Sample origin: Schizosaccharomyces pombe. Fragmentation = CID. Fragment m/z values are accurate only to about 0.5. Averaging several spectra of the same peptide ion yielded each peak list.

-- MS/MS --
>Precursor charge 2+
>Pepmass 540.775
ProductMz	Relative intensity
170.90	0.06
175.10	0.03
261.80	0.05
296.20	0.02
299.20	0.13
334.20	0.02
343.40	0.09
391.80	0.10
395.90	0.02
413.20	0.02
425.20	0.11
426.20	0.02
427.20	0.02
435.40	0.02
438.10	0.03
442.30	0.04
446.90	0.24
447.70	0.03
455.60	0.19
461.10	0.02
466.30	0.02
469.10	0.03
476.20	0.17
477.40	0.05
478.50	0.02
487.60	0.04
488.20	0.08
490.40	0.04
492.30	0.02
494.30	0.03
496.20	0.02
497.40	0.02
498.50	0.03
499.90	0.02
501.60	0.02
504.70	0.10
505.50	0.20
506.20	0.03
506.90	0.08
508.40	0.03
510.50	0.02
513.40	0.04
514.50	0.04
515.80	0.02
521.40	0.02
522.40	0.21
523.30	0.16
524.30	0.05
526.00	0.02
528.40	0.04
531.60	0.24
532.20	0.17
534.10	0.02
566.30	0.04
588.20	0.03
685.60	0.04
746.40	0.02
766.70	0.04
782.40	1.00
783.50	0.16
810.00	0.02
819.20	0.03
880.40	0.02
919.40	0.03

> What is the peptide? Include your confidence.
{"AVQPPPNDSR": "very strong"}

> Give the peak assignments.
782.40 y7, 446.90 y8-H2O^2, 531.60 precursor-H2O^2, 505.50 y9^2, 455.60 y8^2, 476.20 b5-NH3, 783.50 y7 isotope, 299.20 b3, 391.80 y7^2, 343.40 y6^2, 477.40 b5-NH3 isotope, 588.20 y5, 175.10 y1

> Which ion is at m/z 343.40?
The ion observed at m/z 343.40 is y6^2. It represents the last 6 residues (PPNDSR), charge 2+.